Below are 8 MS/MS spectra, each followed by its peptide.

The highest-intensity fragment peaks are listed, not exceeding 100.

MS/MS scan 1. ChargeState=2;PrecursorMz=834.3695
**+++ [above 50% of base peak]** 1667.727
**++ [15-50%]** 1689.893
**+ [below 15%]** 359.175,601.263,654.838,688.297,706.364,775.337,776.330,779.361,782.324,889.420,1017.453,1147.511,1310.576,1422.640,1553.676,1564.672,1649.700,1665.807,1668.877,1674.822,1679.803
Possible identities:
#1 NMLYEELSSSHSDR (0.90)
Modifications: none
Molecular formula: C68H106N20O27S
Protein match: Corepressor interacting with RBPJ 1 (Cir1, Q9DA19)
Species: Mus musculus
Fragment ions: 601.263 = y5, 688.297 = y6 +S, 775.337 = y7 +S, 1017.453 = y9 +EL, 1422.640 = y12 +LYE, 1553.676 = y13 +M, 359.175 = b3 +NML, 1667.727 = parent

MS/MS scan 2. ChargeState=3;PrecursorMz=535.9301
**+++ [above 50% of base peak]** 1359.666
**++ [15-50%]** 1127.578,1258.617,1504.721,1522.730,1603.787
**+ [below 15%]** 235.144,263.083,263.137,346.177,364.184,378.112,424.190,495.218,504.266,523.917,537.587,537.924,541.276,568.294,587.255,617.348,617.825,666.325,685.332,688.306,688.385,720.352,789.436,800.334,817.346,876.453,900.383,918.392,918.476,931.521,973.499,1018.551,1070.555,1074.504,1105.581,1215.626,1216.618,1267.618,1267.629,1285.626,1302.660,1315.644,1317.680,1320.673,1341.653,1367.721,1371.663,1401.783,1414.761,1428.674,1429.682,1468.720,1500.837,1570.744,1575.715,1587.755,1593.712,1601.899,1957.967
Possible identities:
#1 SAQHYTETALDEIK (0.90)
Modifications: none
Molecular formula: C69H108N18O26
Protein match: SRSF protein kinase 2 (Srpk2, O54781)
Species: Mus musculus
Fragment ions: 504.266 = y4, 617.348 = y5 +L, 688.385 = y6 +A, 789.436 = y7 +T, 918.476 = y8 +E, 424.190 = b4, 587.255 = b5 +Y, 688.306 = b6 +T, 817.346 = b7 +E, 918.392 = b8 +T, 495.218 = b9²⁺ +A, 1429.682 = y12-H2O, 900.383 = b8-H2O

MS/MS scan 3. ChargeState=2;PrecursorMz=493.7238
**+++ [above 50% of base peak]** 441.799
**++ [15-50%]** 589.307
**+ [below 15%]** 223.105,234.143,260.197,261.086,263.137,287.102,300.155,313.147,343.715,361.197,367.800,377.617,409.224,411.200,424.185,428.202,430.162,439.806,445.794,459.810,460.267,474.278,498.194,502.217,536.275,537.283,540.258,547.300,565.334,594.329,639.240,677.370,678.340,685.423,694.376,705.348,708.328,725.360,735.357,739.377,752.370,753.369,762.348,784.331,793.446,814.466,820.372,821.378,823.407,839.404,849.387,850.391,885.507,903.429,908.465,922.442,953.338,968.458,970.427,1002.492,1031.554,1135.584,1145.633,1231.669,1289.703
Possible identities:
#1 M[Oxidation]SYDLWR (0.99)
Modifications: oxidation on M1
Molecular formula: C44H63N11O13S
Protein match: Vacuolar protein sorting-associated protein 33B (Vps33b, P59016)
Species: Mus musculus
Fragment ions: 361.197 = y2 +WR, 474.278 = y3 +L, 589.307 = y4 +D, 752.370 = y5 +Y, 839.404 = y6 +S, 411.200 = y6-H2O²⁺

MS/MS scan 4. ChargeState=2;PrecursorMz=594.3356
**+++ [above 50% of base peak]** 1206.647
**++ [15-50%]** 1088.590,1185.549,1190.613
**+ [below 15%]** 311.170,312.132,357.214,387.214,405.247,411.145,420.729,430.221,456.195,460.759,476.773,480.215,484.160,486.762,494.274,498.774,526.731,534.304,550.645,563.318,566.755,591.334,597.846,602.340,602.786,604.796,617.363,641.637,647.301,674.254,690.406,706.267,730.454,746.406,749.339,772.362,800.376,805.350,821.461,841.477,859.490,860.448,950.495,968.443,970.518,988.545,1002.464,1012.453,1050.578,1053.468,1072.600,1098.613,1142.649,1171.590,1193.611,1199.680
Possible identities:
#1 VTQELNDLKK (0.90)
Modifications: none
Molecular formula: C51H90N14O18
Protein match: CDK5 regulatory subunit-associated protein 2 (Cdk5rap2, Q8K389)
Species: Mus musculus
Fragment ions: 617.363 = y5, 730.454 = y6 +L, 859.490 = y7 +E, 494.274 = y8²⁺ +Q, 1088.590 = y9 +T, 800.376 = b7, 357.214 = y6-NH3²⁺, 841.477 = y7-H2O, 970.518 = y8-NH3, 311.170 = b3-H2O

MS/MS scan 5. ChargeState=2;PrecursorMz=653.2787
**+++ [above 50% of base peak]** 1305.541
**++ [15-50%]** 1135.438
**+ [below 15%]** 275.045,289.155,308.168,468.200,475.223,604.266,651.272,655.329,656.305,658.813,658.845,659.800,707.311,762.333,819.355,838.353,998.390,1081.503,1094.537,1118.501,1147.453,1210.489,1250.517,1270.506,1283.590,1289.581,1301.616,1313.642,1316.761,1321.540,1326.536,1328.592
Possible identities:
#1 GLHC[Carbamidomethyl]MC[Carbamidomethyl]TVGDR (0.90)
Modifications: carbamidomethylation on C4 and carbamidomethylation on C6
Molecular formula: C50H84N18O17S3
Protein match: Kelch-like protein 13 (Klhl13, Q80TF4)
Species: Mus musculus
Fragment ions: 707.311 = y6, 838.353 = y7 +M, 998.390 = y8 +C[Carbamidomethyl], 1135.438 = y9 +H, 308.168 = b3 +GLH, 468.200 = b4 +C[Carbamidomethyl], 1305.541 = parent

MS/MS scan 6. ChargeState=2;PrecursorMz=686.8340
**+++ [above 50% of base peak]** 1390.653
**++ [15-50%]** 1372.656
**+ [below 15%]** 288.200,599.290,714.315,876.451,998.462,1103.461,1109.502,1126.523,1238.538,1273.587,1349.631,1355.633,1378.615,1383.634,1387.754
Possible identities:
#1 VFQGNLDNNSHK (0.90)
Modifications: none
Molecular formula: C58H89N19O20
Protein match: Lactadherin (Mfge8, P21956)
Species: Mus musculus
Fragment ions: 599.290 = y5, 714.315 = y6 +D, 998.462 = y9 +GNL, 1126.523 = y10 +Q, 1273.587 = y11 +F, 1109.502 = y10-NH3, 1372.656 = parent

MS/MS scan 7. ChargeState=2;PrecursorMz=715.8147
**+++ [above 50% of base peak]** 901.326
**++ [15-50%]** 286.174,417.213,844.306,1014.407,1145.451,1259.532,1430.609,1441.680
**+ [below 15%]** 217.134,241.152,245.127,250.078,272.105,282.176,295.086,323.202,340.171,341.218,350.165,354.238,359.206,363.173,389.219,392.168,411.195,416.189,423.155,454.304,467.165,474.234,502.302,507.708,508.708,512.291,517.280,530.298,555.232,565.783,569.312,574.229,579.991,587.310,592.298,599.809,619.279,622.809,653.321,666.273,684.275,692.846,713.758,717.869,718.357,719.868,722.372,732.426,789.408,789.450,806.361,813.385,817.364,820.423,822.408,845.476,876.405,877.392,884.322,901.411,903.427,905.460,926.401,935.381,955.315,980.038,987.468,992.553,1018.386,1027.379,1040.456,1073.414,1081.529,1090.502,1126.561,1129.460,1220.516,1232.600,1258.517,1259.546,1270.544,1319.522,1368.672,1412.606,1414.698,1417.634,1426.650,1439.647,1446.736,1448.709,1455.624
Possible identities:
#1 TALMLGC[Carbamidomethyl]EYGC[Carbamidomethyl]R (0.99)
Modifications: carbamidomethylation on C7 and carbamidomethylation on C11
Molecular formula: C58H95N17O19S3
Protein match: Uveal autoantigen with coiled-coil domains and ankyrin repeats (Uaca, Q8CGB3)
Species: Mus musculus
Fragment ions: 392.168 = y3 +GC[Carbamidomethyl]R, 555.232 = y4 +Y, 684.275 = y5 +E, 844.306 = y6 +C[Carbamidomethyl], 901.326 = y7 +G, 1014.407 = y8 +L, 507.708 = y8²⁺, 1145.451 = y9 +M, 1258.517 = y10 +L, 286.174 = b3 +TAL, 417.213 = b4 +M, 530.298 = b5 +L, 666.273 = y5-H2O, 512.291 = b5-H2O, 569.312 = b6-H2O, 389.219 = a4, 502.302 = a5, 1430.609 = parent

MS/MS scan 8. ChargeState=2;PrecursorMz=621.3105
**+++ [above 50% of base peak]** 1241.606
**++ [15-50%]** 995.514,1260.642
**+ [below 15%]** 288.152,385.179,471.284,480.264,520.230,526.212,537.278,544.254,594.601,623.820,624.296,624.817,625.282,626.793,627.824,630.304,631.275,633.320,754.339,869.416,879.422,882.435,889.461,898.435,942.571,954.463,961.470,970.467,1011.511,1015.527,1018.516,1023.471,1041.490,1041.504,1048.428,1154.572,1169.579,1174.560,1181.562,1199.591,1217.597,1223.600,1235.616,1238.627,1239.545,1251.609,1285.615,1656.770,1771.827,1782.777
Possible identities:
#1 SLSPSHLTEDR (0.90)
Modifications: none
Molecular formula: C51H84N16O20
Protein match: Zinc finger CCCH domain-containing protein 13 (Zc3h13, E9Q784)
Species: Mus musculus
Fragment ions: 520.230 = y4, 633.320 = y5 +L, 954.463 = y8 +PSH, 1041.490 = y9 +S, 1154.572 = y10 +L, 288.152 = b3 +SLS, 1023.471 = y9-H2O, 1241.606 = parent

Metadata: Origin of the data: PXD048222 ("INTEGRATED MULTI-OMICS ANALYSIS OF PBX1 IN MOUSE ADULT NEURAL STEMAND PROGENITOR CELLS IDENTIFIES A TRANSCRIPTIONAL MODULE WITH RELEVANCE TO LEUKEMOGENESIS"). Organism of origin: Mus musculus. Enzyme: trypsin. Instrument = timsTOF Pro 2. Peaks come from MaxQuant's processed lists, in which most multiply charged fragments are given as 1+.